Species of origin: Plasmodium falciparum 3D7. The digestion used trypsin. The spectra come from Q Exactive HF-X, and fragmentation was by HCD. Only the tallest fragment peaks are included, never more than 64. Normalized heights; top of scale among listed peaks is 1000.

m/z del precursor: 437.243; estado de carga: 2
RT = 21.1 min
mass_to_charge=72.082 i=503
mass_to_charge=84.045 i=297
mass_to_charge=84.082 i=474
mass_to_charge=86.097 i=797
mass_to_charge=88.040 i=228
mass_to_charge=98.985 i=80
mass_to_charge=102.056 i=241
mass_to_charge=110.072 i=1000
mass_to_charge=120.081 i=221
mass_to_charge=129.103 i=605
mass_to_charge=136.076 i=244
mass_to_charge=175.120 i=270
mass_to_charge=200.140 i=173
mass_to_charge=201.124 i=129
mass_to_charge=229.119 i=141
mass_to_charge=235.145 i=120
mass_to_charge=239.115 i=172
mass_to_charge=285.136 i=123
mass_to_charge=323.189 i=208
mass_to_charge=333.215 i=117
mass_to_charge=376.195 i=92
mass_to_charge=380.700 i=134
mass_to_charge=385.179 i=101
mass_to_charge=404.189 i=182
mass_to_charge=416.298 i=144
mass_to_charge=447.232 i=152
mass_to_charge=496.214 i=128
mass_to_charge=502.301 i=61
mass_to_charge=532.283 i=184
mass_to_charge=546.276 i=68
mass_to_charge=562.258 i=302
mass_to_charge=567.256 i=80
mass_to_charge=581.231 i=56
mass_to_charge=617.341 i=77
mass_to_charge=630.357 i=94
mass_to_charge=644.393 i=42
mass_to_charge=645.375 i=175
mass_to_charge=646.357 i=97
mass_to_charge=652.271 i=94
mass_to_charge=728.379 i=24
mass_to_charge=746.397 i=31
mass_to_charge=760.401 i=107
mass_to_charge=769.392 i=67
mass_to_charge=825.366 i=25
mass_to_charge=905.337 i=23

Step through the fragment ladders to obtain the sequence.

Precursor (2+) at m/z 437.243: neutral mass 872.471 Da.

y ladder, starting at 19.018 for water plus a proton, read from the C-terminus:
y1 175.120: +156.102 = R
y3 404.189: +229.069 = a gap (could be D + N, in either order)
y4 532.283: +128.094 = K
y5 645.375: +113.092 = L/I
y6 760.401: +115.026 = D
From: last y ion; to: whole peptide (MH+); difference: 113.08 = L/I

From these steps alone: LDLK<gap 229.069>R. L = Leu or Ile.

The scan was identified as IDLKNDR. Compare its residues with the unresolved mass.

229.069: ND, 229.070 by calculation
Peptide mass: 872.472 Da (calculated).

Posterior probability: 0.98
Peak labels: 84.08 = immonium K-NH3 | 86.10 = immonium L/I | 88.04 = immonium D | 175.12 = y1 | 201.12 = a2 | 229.12 = b2 | 323.19 = y5++ | 380.70 = y6++ | 404.19 = y3 | 532.28 = y4 | 645.38 = y5 | 760.40 = y6